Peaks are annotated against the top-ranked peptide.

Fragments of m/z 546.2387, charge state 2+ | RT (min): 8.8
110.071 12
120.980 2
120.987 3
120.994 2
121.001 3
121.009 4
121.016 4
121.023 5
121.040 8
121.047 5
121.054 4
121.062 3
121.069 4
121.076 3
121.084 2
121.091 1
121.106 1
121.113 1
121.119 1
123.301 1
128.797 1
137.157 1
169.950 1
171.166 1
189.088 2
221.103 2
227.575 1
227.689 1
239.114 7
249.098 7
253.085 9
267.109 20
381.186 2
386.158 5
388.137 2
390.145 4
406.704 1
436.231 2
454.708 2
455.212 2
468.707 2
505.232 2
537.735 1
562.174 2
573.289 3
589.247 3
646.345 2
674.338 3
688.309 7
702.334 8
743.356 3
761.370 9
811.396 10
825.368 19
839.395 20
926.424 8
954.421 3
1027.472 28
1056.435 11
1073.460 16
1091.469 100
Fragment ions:
110.071  immonium H
189.088  y2-CH4SO
239.114  a2
249.098  b2-H2O
253.085  y2
267.109  b2
386.158  b3-H2O
390.145  y3
436.231  int. HGQL
454.708  b8-H2O(2+)
468.707  y8-H2O(2+)
589.247  b5
674.338  a6
688.309  y6
702.334  b6
761.370  y7-CH4SO
811.396  a7
825.368  y7
839.395  b7
926.424  b8
1091.469  precursor
ID: HEHGQLHSM(+15.99) [very high, 99%]
Chemical formula: C44H66N16O15S | Precursor error: +1.3 ppm | Matched intensity: 64% | Cleavages seen: 6 of 8 | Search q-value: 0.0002 | From protein: Pre-mRNA-processing factor 40 homolog A (PRPF40A, O75400) | Protein positions: 622-630 | Residues whose order the peaks leave open: H1-E2, G4-Q5

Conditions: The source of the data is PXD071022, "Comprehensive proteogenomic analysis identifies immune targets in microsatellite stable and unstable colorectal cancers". In terms of species, the sample is from Homo sapiens. Conditions of this sample: material: primary tumor tissue (large intestine); clinical group: colorectal adenocarcinoma; extract: HLA class I peptides (W6/32 immunoprecipitation). Note that the peptides were measured with no protease digestion. MS used: Orbitrap Ascend.